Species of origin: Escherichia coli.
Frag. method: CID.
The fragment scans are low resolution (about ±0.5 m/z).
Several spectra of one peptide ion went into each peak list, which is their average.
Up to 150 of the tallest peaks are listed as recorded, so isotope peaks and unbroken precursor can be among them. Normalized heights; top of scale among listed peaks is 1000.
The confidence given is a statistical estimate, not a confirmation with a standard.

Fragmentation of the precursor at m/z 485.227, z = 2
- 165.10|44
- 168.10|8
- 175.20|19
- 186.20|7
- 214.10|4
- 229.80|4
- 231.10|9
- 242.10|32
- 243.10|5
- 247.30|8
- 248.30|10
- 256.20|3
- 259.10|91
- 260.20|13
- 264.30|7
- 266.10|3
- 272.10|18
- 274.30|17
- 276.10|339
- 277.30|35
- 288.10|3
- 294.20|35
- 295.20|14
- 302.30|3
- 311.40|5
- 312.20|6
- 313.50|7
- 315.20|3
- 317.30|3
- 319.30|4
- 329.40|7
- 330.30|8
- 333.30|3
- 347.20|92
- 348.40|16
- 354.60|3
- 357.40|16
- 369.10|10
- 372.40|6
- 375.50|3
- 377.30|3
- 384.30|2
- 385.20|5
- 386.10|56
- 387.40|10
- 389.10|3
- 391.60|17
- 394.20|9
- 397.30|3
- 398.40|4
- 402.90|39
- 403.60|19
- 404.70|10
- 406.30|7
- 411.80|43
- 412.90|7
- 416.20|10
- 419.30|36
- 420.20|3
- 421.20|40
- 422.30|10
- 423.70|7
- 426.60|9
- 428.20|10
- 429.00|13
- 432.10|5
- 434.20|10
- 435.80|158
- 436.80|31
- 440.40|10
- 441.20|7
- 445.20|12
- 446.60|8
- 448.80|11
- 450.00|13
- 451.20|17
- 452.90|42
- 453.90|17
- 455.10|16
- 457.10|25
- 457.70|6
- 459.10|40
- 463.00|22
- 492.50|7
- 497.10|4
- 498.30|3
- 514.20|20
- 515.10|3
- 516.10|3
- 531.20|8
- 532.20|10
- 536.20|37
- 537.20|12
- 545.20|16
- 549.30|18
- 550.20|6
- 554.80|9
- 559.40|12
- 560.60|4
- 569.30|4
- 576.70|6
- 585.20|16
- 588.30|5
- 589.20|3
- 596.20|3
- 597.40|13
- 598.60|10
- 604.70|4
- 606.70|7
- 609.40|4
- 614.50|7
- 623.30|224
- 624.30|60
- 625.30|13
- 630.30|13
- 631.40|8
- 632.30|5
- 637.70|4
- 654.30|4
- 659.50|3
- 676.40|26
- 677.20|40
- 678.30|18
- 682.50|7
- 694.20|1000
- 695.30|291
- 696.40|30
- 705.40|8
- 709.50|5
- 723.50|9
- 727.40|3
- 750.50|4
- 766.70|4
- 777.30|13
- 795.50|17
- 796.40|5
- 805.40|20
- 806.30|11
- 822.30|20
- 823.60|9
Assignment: FQASDM[+15.9949]VR
Conf.: almost certain, 99%
Calculated mass: 968.4386 Da | Intensity explained: 60% | Bond coverage: 5 of 7 | Protein match: Elongation factor 4 (lepA, P60785) | Residues: 475-482 | Species: Escherichia coli | Order not fixed by the main ion series: M6-R8
Ion assignments: {"694.20": "y6", "276.10": "b2", "695.30": "y6 isotope", "623.30": "y5", "347.20": "b3", "259.10": "b2-NH3", "624.30": "y5 isotope", "411.80": "y7++", "677.20": "y6-NH3", "421.20": "y3", "536.20": "y4", "676.40": "y6-H2O", "822.30": "y7", "678.30": "y6-NH3 isotope", "537.20": "y4 isotope", "422.30": "y3 isotope"}